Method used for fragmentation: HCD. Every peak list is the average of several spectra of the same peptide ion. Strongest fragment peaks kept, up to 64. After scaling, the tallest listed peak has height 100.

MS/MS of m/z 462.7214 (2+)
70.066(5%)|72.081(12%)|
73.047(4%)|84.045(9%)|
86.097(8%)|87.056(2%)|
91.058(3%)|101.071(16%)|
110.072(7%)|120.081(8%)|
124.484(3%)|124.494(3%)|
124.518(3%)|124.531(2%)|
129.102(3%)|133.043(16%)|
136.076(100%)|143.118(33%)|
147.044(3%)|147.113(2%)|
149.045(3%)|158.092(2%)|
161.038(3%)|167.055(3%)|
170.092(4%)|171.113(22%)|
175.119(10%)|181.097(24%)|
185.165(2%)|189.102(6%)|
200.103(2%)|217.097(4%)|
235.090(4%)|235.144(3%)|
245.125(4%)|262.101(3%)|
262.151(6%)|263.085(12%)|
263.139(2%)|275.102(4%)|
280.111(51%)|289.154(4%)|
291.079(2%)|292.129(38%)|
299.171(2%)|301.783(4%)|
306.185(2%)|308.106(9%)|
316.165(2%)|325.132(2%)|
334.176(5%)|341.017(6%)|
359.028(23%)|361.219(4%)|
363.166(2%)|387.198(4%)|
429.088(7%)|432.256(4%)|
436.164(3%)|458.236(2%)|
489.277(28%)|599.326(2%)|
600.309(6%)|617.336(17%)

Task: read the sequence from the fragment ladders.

The neutral mass calculated from the precursor m/z 462.7214 and charge 2+ is 923.428 Da.

y series, reading in from the C-terminus, initial value water plus a proton (19.018):
y1 175.119: +156.101 = R
y2 262.151: +87.032 = S
y3 361.219: +99.068 = V
y4 432.256: +71.037 = A
y5 489.277: +57.021 = G
y6 617.336: +128.059 = Q
Last y ion to MH+: 307.10 = unidentified residues

b series, N-terminal residue first, counted from a proton (1.007):
b 308.106: +307.099 = unidentified residues
b 436.164: +128.058 = Q

These steps get as far as [307.099 Da]QGAVSR, leaving the gaps open.

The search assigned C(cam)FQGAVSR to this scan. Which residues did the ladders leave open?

307.099 Da is C(cam)F, whose residues add up to 307.099.
The peptide's calculated mass is 923.428 Da.

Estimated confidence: 0.99
Identified fragments: 280.111 = a2; 489.277 = y5; 617.336 = y6; 101.071 = immonium Q; 133.043 = a1; 72.081 = immonium V; 175.119 = y1; 84.045 = immonium Q-NH3; 308.106 = b2; 120.081 = immonium F; 262.151 = y2; 600.309 = y6-NH3; 361.219 = y3; 245.125 = y2-NH3; 432.256 = y4; 436.164 = b3; 599.326 = y6-H2O; 158.092 = y1-NH3